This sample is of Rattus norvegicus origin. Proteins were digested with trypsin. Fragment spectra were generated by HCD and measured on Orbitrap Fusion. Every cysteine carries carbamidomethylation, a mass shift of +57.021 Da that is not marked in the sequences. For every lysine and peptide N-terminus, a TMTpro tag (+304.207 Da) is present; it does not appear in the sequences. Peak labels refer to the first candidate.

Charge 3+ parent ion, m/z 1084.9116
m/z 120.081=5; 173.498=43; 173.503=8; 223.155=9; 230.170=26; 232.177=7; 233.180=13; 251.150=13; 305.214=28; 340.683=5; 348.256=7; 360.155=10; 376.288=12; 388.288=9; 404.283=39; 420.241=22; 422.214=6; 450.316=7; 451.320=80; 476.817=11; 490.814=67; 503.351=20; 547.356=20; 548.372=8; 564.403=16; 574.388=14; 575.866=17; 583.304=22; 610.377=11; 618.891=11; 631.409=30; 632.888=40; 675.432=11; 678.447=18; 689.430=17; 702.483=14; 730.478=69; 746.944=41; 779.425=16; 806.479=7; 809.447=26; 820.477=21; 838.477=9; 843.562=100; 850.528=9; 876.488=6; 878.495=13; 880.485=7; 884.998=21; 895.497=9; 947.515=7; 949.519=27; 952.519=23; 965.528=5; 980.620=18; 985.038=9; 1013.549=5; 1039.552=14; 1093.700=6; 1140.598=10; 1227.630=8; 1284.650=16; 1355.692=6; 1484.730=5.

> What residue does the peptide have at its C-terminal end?
Lysine (K)

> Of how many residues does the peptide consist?
Residue count: 26.

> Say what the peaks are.
| m/z | ion |
|---|---|
| 843.56 | b6 |
| 451.32 | y1 |
| 730.48 | b5 |
| 490.81 | b7²⁺ |
| 746.94 | b12²⁺ |
| 632.89 | b10²⁺ |
| 404.28 | b1 |
| 631.41 | b4 |
| 305.21 | tag ion |
| 949.52 | b15²⁺ |
| 952.52 | y6 |
| 820.48 | b13²⁺ |
| 885.00 | b14²⁺ |
| 547.36 | b8²⁺ |
| 503.35 | b2 |
| 678.45 | y3 |
| 980.62 | b7 |
| 575.87 | b9²⁺ |
| 689.43 | b11²⁺ |
| 564.40 | y2 |
| 1284.65 | y10 |
| 574.39 | b3 |
| 1039.55 | y7 |
| 702.48 | a5 |
| 251.15 | internal-LH |
| 376.29 | a1 |
| 1140.60 | y8 |
| 223.16 | internal-LH-CO |
| 895.50 | y5 |
| 838.48 | y4 |
| 985.04 | b16²⁺ |
| 1227.63 | y9 |
| 1093.70 | b8 |
| 1355.69 | y11 |
| 876.49 | b14-NH3²⁺ |
| 422.21 | internal-HLGN |
| 120.08 | F immonium |
| 1484.73 | y12 |
| 1013.55 | b17²⁺ |

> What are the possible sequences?
VVAGVLHLGNIDFEEAGSTSGGCNLK
Reliability: 99%

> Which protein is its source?
Unconventional myosin-VI (Myo6, A0A8I6ACM8), residues 340 to 365 (other genes whose proteins hold it: 1).

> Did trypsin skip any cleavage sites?
No.

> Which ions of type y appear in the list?
y1, y2, y3, y4, y5, y6, y7, y8, y9, y10, y11 and y12.

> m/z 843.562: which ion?
m/z 843.562 is b6: the first 6 residues (VVAGVL), charge 1+.